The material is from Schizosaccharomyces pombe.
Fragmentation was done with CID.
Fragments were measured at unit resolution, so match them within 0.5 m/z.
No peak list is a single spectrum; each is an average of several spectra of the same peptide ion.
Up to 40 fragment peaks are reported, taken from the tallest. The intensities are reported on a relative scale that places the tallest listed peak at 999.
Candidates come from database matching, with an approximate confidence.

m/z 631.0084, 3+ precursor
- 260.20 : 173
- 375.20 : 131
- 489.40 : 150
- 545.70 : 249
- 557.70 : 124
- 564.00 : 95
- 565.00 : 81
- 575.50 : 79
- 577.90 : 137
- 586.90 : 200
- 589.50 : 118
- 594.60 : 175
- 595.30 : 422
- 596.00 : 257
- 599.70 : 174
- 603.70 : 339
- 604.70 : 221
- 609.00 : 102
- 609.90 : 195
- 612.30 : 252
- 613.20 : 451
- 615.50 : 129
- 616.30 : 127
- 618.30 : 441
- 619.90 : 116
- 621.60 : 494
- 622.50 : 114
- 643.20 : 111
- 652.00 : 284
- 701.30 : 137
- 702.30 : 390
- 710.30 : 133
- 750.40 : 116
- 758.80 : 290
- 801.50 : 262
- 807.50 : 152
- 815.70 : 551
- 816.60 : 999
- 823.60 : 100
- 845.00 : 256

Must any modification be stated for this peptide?
Yes, record carbamidomethylation on C1.

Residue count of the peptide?
A total of 17 residues.

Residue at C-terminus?
Lysine, symbol K.

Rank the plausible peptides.
C[Carbamidomethyl]TLITHGGHLVLVDDLK
Reliability: firm

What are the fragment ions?
- 260.20: y2
- 375.20: y3 or b3
- 489.40: b9 2+
- 577.90: y16 3+
- 589.50: y5 or b5
- 595.30: b11 2+
- 652.00: y12 2+ or b12 2+
- 701.30: b13 2+
- 702.30: y6 or y13 2+
- 758.80: y14 2+ or b14 2+
- 801.50: y7
- 815.70: y15 2+
- 816.60: b15 2+

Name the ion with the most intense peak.
You are looking at b15 2+ at m/z 816.60, which corresponds to the first 15 residues (CTLITHGGHLVLVDD), charge 2+.

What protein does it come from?
U3 small nucleolar RNA-associated protein 5 (utp5, Q9HE11), residues 528 to 544.

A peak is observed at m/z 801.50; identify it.
That's y7 at m/z 801.50, in other words the last 7 residues (VLVDDLK), charge 1+.